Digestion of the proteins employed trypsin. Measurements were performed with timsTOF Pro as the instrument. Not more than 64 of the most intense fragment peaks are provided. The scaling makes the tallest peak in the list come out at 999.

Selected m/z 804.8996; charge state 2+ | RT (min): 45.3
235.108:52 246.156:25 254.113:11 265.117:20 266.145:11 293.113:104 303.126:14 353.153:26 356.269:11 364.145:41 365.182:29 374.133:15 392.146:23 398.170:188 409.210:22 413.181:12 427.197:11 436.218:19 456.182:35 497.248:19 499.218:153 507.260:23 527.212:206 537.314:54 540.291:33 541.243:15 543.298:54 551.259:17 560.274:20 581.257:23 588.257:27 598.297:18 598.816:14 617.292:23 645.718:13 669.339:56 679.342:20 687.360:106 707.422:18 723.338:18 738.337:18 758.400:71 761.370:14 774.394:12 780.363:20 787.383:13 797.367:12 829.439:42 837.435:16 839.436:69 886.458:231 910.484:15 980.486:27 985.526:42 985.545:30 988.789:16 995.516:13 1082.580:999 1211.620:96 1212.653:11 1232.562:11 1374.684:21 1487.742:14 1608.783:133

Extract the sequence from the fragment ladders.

The precursor ion at m/z 804.8996 carries charge 2+, so its neutral mass is 1607.785 Da.

Reading from the C-terminal end, the y series starts at water plus a proton (19.018):
y2 246.156: +227.138 = a gap (could be A + R, or L/I + N, or Q + V, in either order)
y4 540.291: +294.135 = tentatively F + F
y5 687.360: +147.069 = F
y6 758.400: +71.040 = A
y7 829.439: +71.039 = A
y8 886.458: +57.019 = G
y9 985.526: +99.068 = V
y10 1082.580: +97.054 = P
y11 1211.620: +129.040 = E
y12 1374.684: +163.064 = Y
Last y -> MH+ (whole peptide): 234.11 = a gap (could be A + Y, or F + S, or H + P, in either order)

b ladder, read from the N-terminal end, beginning with a proton (1.007):
b2 235.108: +234.101 = a gap (could be A + Y, or F + S, or H + P, in either order)
b3 398.170: +163.062 = Y
b4 527.212: +129.042 = E
b6 723.338: +196.126 = a gap (could be P + V, in either order)
b7 780.363: +57.025 = G

Partial sequence: (234.101 Da)YEPVGAAF(294.135 Da)(227.138 Da).

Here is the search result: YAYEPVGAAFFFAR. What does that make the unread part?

234.101 Da is YA, whose residues add up to 234.100.
294.135 Da is FF, whose residues add up to 294.137.
227.138 Da is AR, whose residues add up to 227.138.
The peptide's calculated mass is 1607.777 Da.

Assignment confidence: 0.99
Assigned peaks: 235.108 b2; 246.156 y2; 265.117 int(YE-CO); 293.113 int(YE); 398.170 b3; 499.218 a4; 527.212 b4; 540.291 y4; 679.342 y12-NH3^2+; 687.360 y5; 723.338 b6; 758.400 y6; 780.363 b7; 829.439 y7; 886.458 y8; 985.526 y9; 1082.580 y10; 1211.620 y11; 1374.684 y12; 1608.783 precursor